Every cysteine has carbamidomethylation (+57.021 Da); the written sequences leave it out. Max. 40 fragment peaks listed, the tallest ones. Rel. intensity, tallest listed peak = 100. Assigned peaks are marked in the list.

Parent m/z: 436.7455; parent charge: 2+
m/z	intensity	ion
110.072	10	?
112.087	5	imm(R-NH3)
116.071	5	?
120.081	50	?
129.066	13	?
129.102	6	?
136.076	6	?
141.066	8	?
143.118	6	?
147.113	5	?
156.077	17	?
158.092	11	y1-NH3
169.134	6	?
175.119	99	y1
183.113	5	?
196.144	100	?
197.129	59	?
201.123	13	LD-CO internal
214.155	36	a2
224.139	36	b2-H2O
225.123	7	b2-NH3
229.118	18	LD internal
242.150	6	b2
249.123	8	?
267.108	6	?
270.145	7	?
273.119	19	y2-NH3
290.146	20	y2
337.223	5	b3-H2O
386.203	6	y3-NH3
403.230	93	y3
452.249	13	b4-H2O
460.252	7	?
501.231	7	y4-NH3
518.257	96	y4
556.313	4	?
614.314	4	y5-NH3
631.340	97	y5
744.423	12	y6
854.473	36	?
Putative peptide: QLLDLDR
Reliability: near certain, 99%
Chemical formula: C37H65N11O13 | Mass error: +0.1 ppm | Explained intensity: 62% | Backbone bonds with an ion: 6 of 6 | Precursor neutral mass: 871.476 Da | Residues the ladder does not order: none

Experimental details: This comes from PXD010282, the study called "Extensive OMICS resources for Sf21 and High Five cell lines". Organisms in this study: Spodoptera frugiperda and Trichoplusia ni. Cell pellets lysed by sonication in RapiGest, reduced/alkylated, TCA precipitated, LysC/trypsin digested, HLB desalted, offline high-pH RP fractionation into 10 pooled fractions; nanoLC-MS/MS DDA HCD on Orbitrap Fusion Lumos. Sample conditions: strain: Sf21; material: cells; extract: tryptic peptides, high pH reversed-phase prefractionated; method: MaxQuant Andromeda peak list, HCD FTMS. For digestion, trypsin was used. Where isotope peaks gave a fragment's charge, it was converted to its singly charged m/z.